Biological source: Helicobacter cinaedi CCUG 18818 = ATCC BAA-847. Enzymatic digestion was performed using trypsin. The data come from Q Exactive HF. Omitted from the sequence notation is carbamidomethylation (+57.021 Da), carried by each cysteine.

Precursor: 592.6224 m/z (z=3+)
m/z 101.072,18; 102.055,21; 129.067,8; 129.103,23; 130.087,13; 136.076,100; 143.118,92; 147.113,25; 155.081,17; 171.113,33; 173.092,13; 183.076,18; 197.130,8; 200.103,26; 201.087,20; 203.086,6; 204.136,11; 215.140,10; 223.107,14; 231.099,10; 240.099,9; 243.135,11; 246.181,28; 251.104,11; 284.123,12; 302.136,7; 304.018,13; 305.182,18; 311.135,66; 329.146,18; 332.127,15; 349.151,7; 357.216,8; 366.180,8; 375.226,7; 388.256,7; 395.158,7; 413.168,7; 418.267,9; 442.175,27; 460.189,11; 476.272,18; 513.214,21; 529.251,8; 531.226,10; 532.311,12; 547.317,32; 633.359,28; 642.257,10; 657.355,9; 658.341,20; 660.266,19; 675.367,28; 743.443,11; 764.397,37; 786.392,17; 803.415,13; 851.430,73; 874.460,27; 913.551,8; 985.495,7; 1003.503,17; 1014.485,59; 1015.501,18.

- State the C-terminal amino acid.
  Lysine (K).

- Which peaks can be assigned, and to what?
  y1 147.113 | y2 246.181 | y3 375.226 | y4 476.272 | y5 547.317 | y6 675.367 | y7 803.415 | y8 874.460 | y9 1003.503 | b2 201.087 | b3 329.146 | b4 460.189 | b5 531.226 | b6 660.266 | y1-H2O 129.103 | y1-NH3 130.087 | y3-H2O 357.216 | y6-H2O 657.355 | y6-NH3 658.341 | y7-NH3 786.392 | y9-H2O 985.495 | b2-H2O 183.076 | b3-H2O 311.135 | b4-H2O 442.175 | b5-H2O 513.214 | b6-H2O 642.257 | a1 102.055 | a2 173.092 | int AQ 200.103 | int MA 203.086 | int EI-CO 215.140 | int TE 231.099 | int EI 243.135 | int ATE-H2O 284.123 | int ATE 302.136 | int MAE 332.127 | imm(Q) 101.072

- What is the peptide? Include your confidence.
  EAQMAEIEAQQATEVK
Probability correct: 0.99
Probably co-isolated: AVYSMTNLTGK/2 at m/z 592.80, with b2 171.113 | y2 204.136 | y3 305.182 | y4 418.267 | y5 532.311 | y6 633.359 | y7 764.397 | y8 851.430